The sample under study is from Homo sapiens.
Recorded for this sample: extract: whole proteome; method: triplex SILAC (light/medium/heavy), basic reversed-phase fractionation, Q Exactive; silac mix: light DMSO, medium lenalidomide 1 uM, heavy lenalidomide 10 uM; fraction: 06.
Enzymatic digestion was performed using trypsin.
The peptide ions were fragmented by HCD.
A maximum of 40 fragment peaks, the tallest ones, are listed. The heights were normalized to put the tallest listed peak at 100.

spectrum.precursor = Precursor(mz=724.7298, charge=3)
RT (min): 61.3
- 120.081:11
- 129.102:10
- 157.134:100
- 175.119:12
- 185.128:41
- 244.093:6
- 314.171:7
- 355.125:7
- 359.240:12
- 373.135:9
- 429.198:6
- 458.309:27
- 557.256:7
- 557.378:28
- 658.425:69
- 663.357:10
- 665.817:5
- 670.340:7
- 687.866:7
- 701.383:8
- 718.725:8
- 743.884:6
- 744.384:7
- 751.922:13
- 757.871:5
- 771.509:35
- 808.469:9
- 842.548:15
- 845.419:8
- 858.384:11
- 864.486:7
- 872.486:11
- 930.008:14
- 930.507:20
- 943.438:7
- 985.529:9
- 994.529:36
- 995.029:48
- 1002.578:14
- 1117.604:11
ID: AIEDQLKEKDC[+57.0215]ALTVVALR 99%
PTMs: carbamidomethylation on C11
Calculated mass: 2171.1620 Da
Explained intensity: 87%
Precursor neutral mass: 2171.168 Da
Order taken from the database: A1-I2, K7-K9, A17-L18
Assignments: y1 +R 175.12, y3 +AL 359.24, y4 +V 458.31, y5 +V 557.38, y6 +T 658.43, y7 +L 771.51, y8 +A 842.55, y9 +C[+57.0215] 1002.58, y10 +D 1117.60, y13^2 +KEK 751.92, y14^2 +L 808.47, y15^2 +Q 872.49, y16^2 +D 930.01, y17^2 +E 994.53, y17^3 663.36, b2 +AI 185.13, b3 +E 314.17, b4 +D 429.20, b5 +Q 557.26, b6 +L 670.34, b11^2 665.82, y17-H2O^2 985.53, a2 157.13, precursor-H2O^3 718.73, DQ internal 244.09, EDQ-H2O internal 355.13, EDQ internal 373.14, y16^2 13C 930.51, y17^2 13C 995.03